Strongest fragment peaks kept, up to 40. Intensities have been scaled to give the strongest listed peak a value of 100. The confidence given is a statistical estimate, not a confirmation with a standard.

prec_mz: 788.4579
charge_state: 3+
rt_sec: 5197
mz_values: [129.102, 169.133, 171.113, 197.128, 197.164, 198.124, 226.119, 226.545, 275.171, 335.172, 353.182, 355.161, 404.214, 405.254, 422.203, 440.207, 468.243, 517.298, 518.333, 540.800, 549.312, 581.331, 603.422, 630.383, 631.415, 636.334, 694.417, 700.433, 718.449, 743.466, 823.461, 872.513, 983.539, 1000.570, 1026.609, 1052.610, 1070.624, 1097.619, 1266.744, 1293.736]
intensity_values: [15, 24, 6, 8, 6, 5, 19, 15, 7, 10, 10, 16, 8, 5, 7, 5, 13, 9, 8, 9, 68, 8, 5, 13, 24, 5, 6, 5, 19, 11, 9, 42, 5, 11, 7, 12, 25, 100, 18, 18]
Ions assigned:
* 275.171 = y3
* 404.214 = y4
* 517.298 = y5
* 630.383 = y6
* 743.466 = y7
* 1000.570 = y9
* 1097.619 = y10
* 549.312 = y10^2
* 1293.736 = y12
* 823.461 = y16^2
* 405.254 = b3
* 518.333 = b4
* 631.415 = b5
* 718.449 = b6
* 1070.624 = b10
* 1266.744 = b12
* 129.102 = y1-H2O
* 983.539 = y9-NH3
* 540.800 = y10-NH3^2
* 700.433 = b6-H2O
* 1052.610 = b10-H2O
* 603.422 = a5
* 169.133 = internal PV-CO
* 197.128 = internal PV
* 198.124 = internal PQ-CO
* 226.119 = internal PQ
* 353.182 = internal PGPT
* 355.161 = internal PQE
* 468.243 = internal PQEI
* 581.331 = internal PQEIL
* 694.417 = internal PQEILL
Assignment: KYLLLSPGPTPVPQEILLEGAK (secure, 99%)
Chemical formula: C111H183N25O31
Precursor error: +0.3 ppm
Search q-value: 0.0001
Source protein: Serine-pyruvate aminotransferase/archaeal aspartate aminotransferase (Ferpe_0342, H9UAE0)
Protein's organism: Fervidobacterium pennivorans
Observed mass: 2362.352 Da
Order not fixed by the main ion series: K1-L3, P7-T10, P11-V12, Q14-E15, G20-K22

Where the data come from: Sample organism: Fervidobacterium pennivorans DSM 9078. Cleaved with trypsin. Spectra were acquired on Orbitrap Exploris 480.